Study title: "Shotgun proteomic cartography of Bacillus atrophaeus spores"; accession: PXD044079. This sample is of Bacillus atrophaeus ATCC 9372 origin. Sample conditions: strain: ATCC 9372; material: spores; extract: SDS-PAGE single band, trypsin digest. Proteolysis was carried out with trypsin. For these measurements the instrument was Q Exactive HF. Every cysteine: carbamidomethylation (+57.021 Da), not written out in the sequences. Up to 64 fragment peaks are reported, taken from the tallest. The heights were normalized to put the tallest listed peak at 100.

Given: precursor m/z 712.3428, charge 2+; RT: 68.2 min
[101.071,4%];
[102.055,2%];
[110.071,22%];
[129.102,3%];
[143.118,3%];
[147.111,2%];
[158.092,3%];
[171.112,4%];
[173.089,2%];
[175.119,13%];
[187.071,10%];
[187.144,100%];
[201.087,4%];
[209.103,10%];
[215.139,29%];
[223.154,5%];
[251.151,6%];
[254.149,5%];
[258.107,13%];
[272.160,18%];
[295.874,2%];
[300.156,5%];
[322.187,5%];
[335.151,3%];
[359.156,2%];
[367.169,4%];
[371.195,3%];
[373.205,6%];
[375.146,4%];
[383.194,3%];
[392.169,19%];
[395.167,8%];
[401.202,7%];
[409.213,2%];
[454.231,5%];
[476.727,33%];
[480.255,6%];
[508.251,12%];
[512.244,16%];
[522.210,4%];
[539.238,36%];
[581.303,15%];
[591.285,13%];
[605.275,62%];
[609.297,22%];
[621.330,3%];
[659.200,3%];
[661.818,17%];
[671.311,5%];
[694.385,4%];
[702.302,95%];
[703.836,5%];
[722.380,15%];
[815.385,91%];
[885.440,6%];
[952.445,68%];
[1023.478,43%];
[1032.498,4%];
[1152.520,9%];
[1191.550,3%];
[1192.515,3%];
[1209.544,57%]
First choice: TLGEAHLYFGCR 99%
PTMs: only the fixed ones
Precursor mass error: -0.3 ppm
Cleavages seen: 11 of 11
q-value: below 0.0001
Protein: Bifunctional cytochrome P450/NADPH--P450 reductase (BATR1942_01195, A0ABN3Z921)
Position in protein: 939-950
Organism: Bacillus atrophaeus
Precursor neutral mass: 1422.671 Da
Fragment assignments: a2 = 187.144; y5 = 702.302; y6 = 815.385; y7 = 952.445; y10(2+) = 605.275; y10 = 1209.544; y8 = 1023.478; y4 = 539.238; y7(2+) = 476.727; b2 = 215.139; b6 = 609.297; imm(H) = 110.071; y3 = 392.169; b3 = 272.160; y11(2+) = 661.818; y8(2+) = 512.244; a6 = 581.303; b7 = 722.380; internal-GEA = 258.107; y1 = 175.119; b6-18 = 591.285; internal-AH = 209.103; internal-GE = 187.071; y9 = 1152.520; internal-GEAH = 395.167; b4 = 401.202; internal-HL = 251.151; a4 = 373.205; b8 = 885.440; b5-18 = 454.231; internal-AHL = 322.187; internal-LGE = 300.156; b3-18 = 254.149; internal-HL-28 = 223.154; internal-LG = 171.112; a7 = 694.385; y4-17 = 522.210; internal-EA = 201.087; y3-17 = 375.146; y10-17 = 1192.515; y1-17 = 158.092; y2 = 335.151; internal-LG-28 = 143.118; b4-18 = 383.194; imm(E) = 102.055